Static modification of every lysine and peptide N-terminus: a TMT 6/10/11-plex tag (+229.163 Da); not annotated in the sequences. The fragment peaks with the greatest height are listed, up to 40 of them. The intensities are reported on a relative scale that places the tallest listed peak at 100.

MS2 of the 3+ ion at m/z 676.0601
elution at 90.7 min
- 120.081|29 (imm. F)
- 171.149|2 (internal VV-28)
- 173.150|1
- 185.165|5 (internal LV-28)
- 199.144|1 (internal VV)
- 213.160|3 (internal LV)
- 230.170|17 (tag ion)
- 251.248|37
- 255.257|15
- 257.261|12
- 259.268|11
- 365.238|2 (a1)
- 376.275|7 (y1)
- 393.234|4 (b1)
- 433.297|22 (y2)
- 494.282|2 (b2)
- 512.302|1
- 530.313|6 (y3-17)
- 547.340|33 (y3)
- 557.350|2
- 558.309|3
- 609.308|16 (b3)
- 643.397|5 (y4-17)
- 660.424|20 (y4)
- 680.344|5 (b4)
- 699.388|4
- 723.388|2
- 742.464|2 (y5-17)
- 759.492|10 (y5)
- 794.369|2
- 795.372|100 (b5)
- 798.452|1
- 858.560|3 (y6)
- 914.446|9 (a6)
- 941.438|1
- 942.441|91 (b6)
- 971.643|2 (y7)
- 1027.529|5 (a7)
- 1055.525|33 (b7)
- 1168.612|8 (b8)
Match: YTDADFILVVLNGK [99%]
Calculated mass: 2025.1552 Da
Error: +1.6 ppm
Intensity explained: 83%
Bond coverage: 13 of 13
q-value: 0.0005
Taxon: Pisum sativum
Specificity: one end was not made by the enzyme
Stretches of unproven order: none

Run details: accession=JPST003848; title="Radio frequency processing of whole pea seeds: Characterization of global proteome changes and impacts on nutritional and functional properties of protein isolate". In terms of species, the sample is from Lathyrus oleraceus subsp. oleraceus. Proteins were subjected to digestion with trypsin. Which instrument? Q Exactive.